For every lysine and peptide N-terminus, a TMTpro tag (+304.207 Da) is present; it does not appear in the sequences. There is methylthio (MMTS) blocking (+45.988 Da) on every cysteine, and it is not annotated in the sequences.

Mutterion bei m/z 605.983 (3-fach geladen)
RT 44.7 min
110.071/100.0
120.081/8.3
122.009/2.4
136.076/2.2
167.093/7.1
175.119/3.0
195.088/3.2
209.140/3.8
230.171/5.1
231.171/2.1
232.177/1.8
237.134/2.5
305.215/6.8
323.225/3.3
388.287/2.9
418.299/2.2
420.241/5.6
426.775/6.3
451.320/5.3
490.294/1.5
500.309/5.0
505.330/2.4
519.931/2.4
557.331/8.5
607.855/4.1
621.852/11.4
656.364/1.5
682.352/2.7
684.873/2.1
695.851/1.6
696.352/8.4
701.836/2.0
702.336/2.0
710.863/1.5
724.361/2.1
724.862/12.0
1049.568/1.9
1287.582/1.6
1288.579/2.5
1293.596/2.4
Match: DKFNECGHVL
Posterior probability: 99%
Lower-ranked matches: none close
PTMs: only the fixed ones; Elemental formula: C67[13C]14H128N16[15N]4O22S2; Monoisotopic mass: 1814.9305 Da; Share of listed intensity explained: 75%; Backbone bonds with an ion: 8 of 9; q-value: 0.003; Precursor neutral mass: 1814.927 Da; Residues whose order the peaks leave open: V9-L10
Matched peaks: 231.171 (y2); 420.241 (b1); 426.775 (b2^2+); 500.309 (b3^2+); 557.331 (b4^2+); 621.852 (b5^2+); 696.352 (b6^2+); 724.862 (b7^2+); 167.093 (int. GH-CO); 195.088 (int. GH); 209.140 (int. HV-CO); 237.134 (int. HV); 110.071 (immonium H); 120.081 (immonium F); 305.215 (cleaved tag)

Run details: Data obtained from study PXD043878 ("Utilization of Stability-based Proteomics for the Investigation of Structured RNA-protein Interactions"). The sample originates from Homo sapiens. Recorded for this sample: strain: LNCaP; material: nuclear lysate. Proteins were subjected to digestion with trypsin. MS/MS on Orbitrap Exploris 480, fragmentation by HCD.